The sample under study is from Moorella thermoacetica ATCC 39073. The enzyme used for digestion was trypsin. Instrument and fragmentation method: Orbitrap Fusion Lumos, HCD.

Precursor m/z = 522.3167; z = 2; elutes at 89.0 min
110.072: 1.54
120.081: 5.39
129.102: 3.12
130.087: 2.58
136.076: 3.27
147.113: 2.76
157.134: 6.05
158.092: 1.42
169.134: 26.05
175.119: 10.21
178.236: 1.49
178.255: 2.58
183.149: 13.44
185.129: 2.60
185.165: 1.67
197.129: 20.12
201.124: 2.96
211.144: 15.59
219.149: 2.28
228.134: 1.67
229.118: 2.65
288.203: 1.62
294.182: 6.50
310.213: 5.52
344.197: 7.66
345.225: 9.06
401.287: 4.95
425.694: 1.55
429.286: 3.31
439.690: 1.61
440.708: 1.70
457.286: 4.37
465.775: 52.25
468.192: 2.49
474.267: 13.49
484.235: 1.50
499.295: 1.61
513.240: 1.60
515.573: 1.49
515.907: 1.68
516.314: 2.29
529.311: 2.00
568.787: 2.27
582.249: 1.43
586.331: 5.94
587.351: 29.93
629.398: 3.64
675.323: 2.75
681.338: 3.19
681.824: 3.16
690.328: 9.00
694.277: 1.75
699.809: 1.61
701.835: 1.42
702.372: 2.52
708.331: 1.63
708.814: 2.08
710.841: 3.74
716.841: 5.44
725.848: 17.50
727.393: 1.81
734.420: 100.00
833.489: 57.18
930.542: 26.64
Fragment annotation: 734.420 y6, 833.489 y7, 465.775 y8²⁺, 587.351 y5, 930.542 y8, 169.134 PV-CO internal, 197.129 PV internal, 211.144 b2, 474.267 y4, 183.149 a2, 175.119 y1, 345.225 y3, 344.197 PVF internal, 294.182 y5²⁺, 310.213 b3, 120.081 Imm-F, 457.286 b4, 429.286 a4, 288.203 y2, 158.092 y1-NH3
Candidates, best first:
#1 LPVFLEGLR, probability 99%
PTMs: none | Calculated monoisotopic mass: 1042.6175 Da | Precursor error: +1.3 ppm | Explained intensity: 76% | Bonds covered: 8 of 8 | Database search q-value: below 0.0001 | Measured neutral mass: 1042.619 Da | Stretches of unproven order: none